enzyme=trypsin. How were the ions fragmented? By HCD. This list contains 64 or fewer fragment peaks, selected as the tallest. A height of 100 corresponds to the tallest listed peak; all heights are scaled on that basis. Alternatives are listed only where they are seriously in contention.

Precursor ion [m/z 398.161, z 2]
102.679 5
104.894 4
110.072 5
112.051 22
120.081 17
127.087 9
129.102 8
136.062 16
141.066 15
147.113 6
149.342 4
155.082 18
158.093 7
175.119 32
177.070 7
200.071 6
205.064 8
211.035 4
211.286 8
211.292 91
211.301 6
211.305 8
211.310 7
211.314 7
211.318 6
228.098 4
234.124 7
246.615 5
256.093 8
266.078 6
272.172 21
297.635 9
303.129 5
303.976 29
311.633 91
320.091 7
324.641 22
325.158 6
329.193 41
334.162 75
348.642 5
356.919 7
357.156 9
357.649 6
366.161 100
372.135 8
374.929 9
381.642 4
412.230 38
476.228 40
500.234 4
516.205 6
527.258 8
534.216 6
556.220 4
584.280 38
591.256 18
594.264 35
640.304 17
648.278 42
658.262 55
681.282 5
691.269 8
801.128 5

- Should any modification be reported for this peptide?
  Yes, the peptide bears oxidation on M1 and oxidation on M4.

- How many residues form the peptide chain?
  Residue count: 7.

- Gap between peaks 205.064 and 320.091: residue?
  The match is aspartate (D): gap 115.027, residue mass 115.027.

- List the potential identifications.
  {"M[+15.9949]GDM[+15.9949]GPR": "very strong"}

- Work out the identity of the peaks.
  141.066  b2-CH4SO
158.093  y1-NH3
175.119  y1
177.070  a2
205.064  b2
256.093  b3-CH4SO
272.172  y2
320.091  b3
324.641  y6^2+
329.193  y3
366.161  prec-CH4SO^2+
412.230  y4-CH4SO
476.228  y4
527.258  y5-CH4SO
584.280  y6-CH4SO
591.256  y5
648.278  y6

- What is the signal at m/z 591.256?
  What appears at m/z 591.256 is y5, namely the last 5 residues (DMGPR), charge 1+.

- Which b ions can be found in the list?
  b2 and b3.

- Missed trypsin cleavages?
  No site was missed.

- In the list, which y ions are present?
  y1, y2, y3, y4, y5 and y6.